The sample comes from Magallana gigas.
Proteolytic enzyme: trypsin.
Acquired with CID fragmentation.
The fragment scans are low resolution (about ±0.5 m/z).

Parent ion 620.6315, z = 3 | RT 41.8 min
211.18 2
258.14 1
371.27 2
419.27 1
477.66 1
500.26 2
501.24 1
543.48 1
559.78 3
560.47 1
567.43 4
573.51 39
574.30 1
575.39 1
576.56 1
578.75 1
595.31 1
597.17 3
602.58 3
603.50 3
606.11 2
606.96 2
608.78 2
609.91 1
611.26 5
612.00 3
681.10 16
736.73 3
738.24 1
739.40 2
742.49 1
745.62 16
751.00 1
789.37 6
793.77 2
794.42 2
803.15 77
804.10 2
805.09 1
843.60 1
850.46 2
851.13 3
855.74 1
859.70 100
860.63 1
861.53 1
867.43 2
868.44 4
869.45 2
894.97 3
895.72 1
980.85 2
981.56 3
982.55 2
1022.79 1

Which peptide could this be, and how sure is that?
AAIDEIEFQNGETHTGK
Confidence: very high
Lower-ranked matches: none

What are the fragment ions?
371.27 = b4; 500.26 = b5; 559.78 = y10^2; 573.51 = y15^3; 597.17 = y16^3; 681.10 = y12^2; 745.62 = y13^2; 803.15 = y14^2; 850.46 = y15-H2O^2; 859.70 = y15^2; 894.97 = y16^2

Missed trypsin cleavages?
Missed sites: 0.